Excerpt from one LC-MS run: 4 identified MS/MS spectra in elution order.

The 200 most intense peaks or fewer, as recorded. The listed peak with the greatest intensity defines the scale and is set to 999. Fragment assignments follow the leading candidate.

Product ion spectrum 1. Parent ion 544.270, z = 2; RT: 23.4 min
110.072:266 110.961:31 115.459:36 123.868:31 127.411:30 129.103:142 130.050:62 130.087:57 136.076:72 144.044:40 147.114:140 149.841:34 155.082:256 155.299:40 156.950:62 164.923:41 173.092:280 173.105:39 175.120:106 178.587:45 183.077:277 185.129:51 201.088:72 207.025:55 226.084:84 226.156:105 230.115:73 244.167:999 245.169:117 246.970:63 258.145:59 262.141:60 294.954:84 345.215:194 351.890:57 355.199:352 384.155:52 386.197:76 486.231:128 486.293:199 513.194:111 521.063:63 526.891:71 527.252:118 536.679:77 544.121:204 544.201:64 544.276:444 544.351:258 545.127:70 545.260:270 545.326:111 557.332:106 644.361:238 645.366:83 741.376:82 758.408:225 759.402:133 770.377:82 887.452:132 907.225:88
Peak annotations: y1 (147.114) | y2 (244.167) | y4 (486.293) | y5 (557.332) | y6 (644.361) | y7 (758.408) | y8 (887.452) | b2 (201.088) | y1-18 (129.103) | y1-17 (130.087) | y2-18 (226.156) | y3-18 (355.199) | y7-17 (741.376) | b2-18 (183.077) | b5-18 (513.194) | a2 (173.092) | int. AL (185.129) | y2 iso1 (245.169) | y6 iso1 (645.366)
Likeliest peptide: EAENSALEPK, probability 99%
Modifications: none
Share of listed intensity explained: 47%
Bonds covered: 7 of 9
Measured neutral mass: 1086.525 Da
Order not shown by the fragments: E1-A2, L7-E8

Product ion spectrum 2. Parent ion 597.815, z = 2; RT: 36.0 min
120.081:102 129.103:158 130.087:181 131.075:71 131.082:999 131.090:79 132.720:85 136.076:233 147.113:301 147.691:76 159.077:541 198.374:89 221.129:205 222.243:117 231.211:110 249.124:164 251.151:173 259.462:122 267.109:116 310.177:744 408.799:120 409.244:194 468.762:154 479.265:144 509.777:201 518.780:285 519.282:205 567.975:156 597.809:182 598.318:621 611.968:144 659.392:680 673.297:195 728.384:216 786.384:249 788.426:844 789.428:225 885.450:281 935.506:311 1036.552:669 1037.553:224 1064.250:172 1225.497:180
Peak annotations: y1 (147.113) | y2 (310.177) | y3 (409.244) | y5 (659.392) | y6 (788.426) | y7 (935.506) | y8 (1036.552) | y8^2 (518.780) | b2 (159.077) | b6 (673.297) | b7 (786.384) | b8 (885.450) | y1-18 (129.103) | y1-17 (130.087) | y8-18^2 (509.777) | a2 (131.082) | int. TF-28 (221.129) | int. TF (249.124) | int. HL (251.151) | int. EH (267.109) | int. EHLV (479.265) | imm. F (120.081) | imm. Y (136.076) | y8^2 iso1 (519.282) | y6 iso1 (789.428) | y8 iso1 (1037.553)
Likeliest peptide: SATFEHLVYK, probability 99%
Modifications: none
Share of listed intensity explained: 76%
Bonds covered: 8 of 9
Measured neutral mass: 1193.615 Da
Order not shown by the fragments: S1-A2

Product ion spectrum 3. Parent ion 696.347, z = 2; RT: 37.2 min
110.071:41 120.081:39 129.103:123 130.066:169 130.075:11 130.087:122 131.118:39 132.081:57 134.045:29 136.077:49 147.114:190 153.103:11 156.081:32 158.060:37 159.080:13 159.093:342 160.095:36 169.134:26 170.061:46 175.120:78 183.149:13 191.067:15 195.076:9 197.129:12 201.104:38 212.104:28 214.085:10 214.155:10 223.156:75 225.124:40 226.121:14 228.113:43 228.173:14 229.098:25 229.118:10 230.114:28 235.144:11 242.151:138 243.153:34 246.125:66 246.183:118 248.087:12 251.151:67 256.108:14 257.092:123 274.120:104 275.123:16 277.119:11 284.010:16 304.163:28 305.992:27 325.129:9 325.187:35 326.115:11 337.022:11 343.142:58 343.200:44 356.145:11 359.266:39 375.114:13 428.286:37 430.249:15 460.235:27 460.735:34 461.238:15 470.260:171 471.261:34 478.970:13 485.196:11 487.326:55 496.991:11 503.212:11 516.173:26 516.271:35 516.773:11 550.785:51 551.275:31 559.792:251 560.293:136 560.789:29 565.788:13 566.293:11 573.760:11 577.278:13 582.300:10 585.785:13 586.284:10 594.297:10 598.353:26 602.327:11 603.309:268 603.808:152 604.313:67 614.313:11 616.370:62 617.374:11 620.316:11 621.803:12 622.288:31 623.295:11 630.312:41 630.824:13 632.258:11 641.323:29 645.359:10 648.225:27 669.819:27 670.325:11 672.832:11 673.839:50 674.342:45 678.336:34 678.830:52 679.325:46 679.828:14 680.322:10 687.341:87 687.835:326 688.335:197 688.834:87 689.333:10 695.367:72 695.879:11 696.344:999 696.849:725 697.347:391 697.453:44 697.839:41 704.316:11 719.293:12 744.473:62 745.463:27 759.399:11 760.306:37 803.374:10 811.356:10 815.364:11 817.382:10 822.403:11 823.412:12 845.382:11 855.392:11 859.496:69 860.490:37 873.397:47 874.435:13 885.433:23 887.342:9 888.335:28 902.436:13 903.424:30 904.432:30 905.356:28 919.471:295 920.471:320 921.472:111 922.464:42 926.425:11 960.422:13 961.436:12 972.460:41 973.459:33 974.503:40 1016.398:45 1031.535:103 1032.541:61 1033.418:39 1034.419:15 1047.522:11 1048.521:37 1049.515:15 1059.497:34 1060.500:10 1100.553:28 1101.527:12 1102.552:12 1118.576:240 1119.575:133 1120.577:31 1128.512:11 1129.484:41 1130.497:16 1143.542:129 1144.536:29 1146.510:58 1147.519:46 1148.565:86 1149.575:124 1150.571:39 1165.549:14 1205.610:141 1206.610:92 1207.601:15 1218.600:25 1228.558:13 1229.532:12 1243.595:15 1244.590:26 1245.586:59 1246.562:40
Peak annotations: y1 (147.114) | y2 (246.183) | y3 (359.266) | y4 (487.326) | y5 (616.370) | y6 (744.473) | y7 (859.496) | y7^2 (430.249) | y9 (1031.535) | y9^2 (516.271) | y10 (1118.576) | y10^2 (559.792) | y11 (1205.610) | y11^2 (603.309) | b2 (274.120) | b6 (648.225) | b8 (905.356) | b9 (1033.418) | b10 (1146.510) | b10^2 (573.760) | b11 (1245.586) | y1-18 (129.103) | y1-17 (130.087) | y2-18 (228.173) | y5-18 (598.353) | y10-18 (1100.553) | y10-18^2 (550.785) | y10-17^2 (551.275) | y11-18^2 (594.297) | b2-18 (256.108) | b3-18 (343.142) | b8-17 (888.335) | b9-17 (1016.398) | b10-18 (1128.512) | b10-17 (1129.484) | b11-17 (1228.558) | a2 (246.125) | precursor-18^2 (687.341) | precursor-17^2 (687.835) | precursor^2 (696.344) | int. QL-28 (214.155) | int. QL (242.151) | int. SGDD (375.114) | int. EQLV (470.260) | imm. W (159.093) | imm. W iso1 (160.095) | int. QL iso1 (243.153) | b2 iso1 (275.123) | int. EQLV iso1 (471.261) | y9^2 iso1 (516.773) | y10^2 iso1 (560.293) | y11^2 iso1 (603.808) | y11^2 iso2 (604.313) | y5 iso1 (617.374) | precursor-17^2 iso1 (688.335) | precursor-17^2 iso2 (688.834) | precursor-17^2 iso3 (689.333) | precursor^2 iso1 (696.849) | precursor^2 iso2 (697.347) | y9 iso1 (1032.541) | b9 iso1 (1034.419) | y10 iso1 (1119.575) | y10 iso2 (1120.577) | b10-17 iso1 (1130.497) | b10 iso1 (1147.519) | y11 iso1 (1206.610)
Likeliest peptide: WSSGDDKEQLVK, probability 99%
Modifications: none
Share of listed intensity explained: 62%
Bonds covered: 10 of 11
Measured neutral mass: 1390.679 Da
Order not shown by the fragments: G4-D5
Likely also present: PMNEYNALNEAK (2+, m/z 697.33): y4 (461.238) | y6 (645.359) | y7 (759.399) | y8 (922.464) | y10 (1165.549)

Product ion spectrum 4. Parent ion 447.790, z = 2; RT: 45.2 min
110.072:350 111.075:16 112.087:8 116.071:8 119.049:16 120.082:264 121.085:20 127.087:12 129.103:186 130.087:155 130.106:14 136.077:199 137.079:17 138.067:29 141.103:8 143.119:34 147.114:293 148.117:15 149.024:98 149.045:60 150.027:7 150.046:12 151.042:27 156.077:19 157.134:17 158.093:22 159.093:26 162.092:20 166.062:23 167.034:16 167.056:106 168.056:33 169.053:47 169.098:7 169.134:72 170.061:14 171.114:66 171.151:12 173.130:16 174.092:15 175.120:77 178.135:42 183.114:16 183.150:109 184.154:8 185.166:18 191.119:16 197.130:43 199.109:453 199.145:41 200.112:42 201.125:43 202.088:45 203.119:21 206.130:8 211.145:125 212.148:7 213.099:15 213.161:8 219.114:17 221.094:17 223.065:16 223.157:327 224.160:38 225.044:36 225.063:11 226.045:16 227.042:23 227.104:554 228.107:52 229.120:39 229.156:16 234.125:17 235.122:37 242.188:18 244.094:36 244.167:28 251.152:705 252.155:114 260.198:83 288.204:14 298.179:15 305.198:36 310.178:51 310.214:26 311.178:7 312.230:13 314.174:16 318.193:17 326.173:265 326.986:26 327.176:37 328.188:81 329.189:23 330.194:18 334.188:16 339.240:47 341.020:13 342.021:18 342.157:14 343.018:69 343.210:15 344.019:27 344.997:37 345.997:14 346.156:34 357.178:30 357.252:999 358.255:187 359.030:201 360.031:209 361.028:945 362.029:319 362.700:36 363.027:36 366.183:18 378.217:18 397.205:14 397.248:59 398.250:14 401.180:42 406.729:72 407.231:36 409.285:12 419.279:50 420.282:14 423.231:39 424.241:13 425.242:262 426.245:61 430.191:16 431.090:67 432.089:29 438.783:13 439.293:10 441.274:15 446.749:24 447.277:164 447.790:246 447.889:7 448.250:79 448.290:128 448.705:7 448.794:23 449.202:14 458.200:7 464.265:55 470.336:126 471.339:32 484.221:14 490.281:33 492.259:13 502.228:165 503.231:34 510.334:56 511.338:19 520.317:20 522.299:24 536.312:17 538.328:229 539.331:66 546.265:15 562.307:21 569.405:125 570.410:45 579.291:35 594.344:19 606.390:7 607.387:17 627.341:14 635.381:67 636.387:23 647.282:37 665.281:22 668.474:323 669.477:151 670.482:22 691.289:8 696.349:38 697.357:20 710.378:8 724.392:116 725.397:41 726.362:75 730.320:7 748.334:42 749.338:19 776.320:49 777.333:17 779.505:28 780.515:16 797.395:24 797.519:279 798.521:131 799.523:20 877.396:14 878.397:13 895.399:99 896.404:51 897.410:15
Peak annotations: y1 (147.114) | y2 (260.198) | y3 (357.252) | y4 (470.336) | y5 (569.405) | y6 (668.474) | y7 (797.519) | b2 (227.104) | b3 (326.173) | b4 (425.242) | b5 (538.328) | b6 (635.381) | y1-18 (129.103) | y1-17 (130.087) | y2-18 (242.188) | y3-18 (339.240) | y7-18 (779.505) | b5-18 (520.317) | a2 (199.109) | a3 (298.179) | a4 (397.248) | a5 (510.334) | a6 (607.387) | precursor-18^2 (438.783) | precursor^2 (447.790) | int. EVV-18 (310.178) | int. VIP (310.214) | int. VVI (312.230) | int. EVV (328.188) | int. VVIP (409.285) | int. EVVI (441.274) | y1-18 iso1 (130.106) | y1 iso1 (148.117) | a2 iso1 (200.112) | b2 iso1 (228.107) | int. EVV-18 iso1 (311.178) | b3 iso1 (327.176) | int. EVV iso1 (329.189) | y3 iso1 (358.255) | a4 iso1 (398.250) | b4 iso1 (426.245) | precursor^2 iso1 (448.290) | precursor^2 iso2 (448.794) | y4 iso1 (471.339) | a5 iso1 (511.338) | b5 iso1 (539.331) | y5 iso1 (570.410) | b6 iso1 (636.387) | y6 iso1 (669.477) | y6 iso2 (670.482) | y7-18 iso1 (780.515) | y7 iso1 (798.521) | y7 iso2 (799.523)
Likeliest peptide: PEVVIPLK, probability 99%
Modifications: none
Share of listed intensity explained: 44%
Bonds covered: 7 of 7
Measured neutral mass: 893.565 Da
Order not shown by the fragments: none

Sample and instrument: Sample source (organism): Homo sapiens. Fragmentation mode: HCD.